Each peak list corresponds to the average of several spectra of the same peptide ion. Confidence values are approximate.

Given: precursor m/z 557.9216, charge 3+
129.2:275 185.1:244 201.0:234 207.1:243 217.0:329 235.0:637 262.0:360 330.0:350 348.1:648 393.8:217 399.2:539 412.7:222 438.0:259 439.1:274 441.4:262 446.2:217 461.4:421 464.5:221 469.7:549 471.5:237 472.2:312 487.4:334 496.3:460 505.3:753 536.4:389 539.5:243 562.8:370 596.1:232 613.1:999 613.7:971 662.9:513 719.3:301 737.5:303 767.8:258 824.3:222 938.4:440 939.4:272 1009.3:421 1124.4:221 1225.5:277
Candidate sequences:
* M[Oxidation]SLVTDAGGSSNHHSR - 99%
Chemical formula: C65H106N24O26S
Share of listed intensity explained: 64%
Residues the ladder does not order: M1-S2, S11-N12, S15-R16
Fragment assignments:
129.2 275 unassigned
185.1 244 unassigned
201.0 234 unassigned
207.1 243 a2
217.0 329 b2-18
235.0 637 b2
262.0 360 y2
330.0 350 b3-18
348.1 648 b3
393.8 217 unassigned
399.2 539 y3
412.7 222 y7^2
438.0 259 unassigned
439.1 274 unassigned
441.4 262 y8^2
446.2 217 unassigned
461.4 421 unassigned
464.5 221 unassigned
469.7 549 y9^2
471.5 237 unassigned
472.2 312 unassigned
487.4 334 unassigned
496.3 460 unassigned
505.3 753 y10^2
536.4 389 y4
539.5 243 unassigned
562.8 370 y11^2
596.1 232 unassigned
613.1 999 y12^2
613.7 971 unassigned
662.9 513 y13^2
719.3 301 y14^2
737.5 303 y6
767.8 258 unassigned
824.3 222 y7
938.4 440 y9
939.4 272 y9 isotope
1009.3 421 y10
1124.4 221 y11
1225.5 277 y12

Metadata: The analysed material came from Zea mays. Tandem mass spectra were obtained by HCD. Fragment m/z values are accurate only to about 0.5.